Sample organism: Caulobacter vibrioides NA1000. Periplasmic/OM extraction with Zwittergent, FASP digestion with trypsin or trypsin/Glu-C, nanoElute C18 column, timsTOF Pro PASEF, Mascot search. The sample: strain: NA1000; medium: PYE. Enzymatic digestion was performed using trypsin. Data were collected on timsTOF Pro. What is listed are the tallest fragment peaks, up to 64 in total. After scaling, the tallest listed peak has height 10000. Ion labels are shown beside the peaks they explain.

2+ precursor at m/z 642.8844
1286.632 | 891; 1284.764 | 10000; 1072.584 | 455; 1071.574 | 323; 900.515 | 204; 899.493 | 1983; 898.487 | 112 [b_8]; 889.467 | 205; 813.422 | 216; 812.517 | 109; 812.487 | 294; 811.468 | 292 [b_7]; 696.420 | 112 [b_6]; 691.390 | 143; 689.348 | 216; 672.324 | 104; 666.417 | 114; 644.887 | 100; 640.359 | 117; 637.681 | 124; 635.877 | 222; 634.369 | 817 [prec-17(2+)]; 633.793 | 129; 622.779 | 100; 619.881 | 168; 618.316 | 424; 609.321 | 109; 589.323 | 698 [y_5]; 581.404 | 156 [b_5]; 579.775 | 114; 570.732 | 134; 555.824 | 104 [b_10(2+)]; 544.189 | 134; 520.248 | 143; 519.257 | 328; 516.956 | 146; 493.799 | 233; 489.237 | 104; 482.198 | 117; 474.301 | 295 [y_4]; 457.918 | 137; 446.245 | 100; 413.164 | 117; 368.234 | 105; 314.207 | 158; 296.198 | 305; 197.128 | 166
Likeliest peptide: RVVLIDDSIVR (prob. 0.90)
Modified residues: none; Error: -1.5 ppm; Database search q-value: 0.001; Organism: Caulobacter vibrioides; Stretches of unproven order: R1-I5, I9-V10
Likely also present: VLTAPLAVSAEGR/2 at m/z 642.37, with b_3 314.207, y_6 618.316, y_7 689.348, y_11 1071.574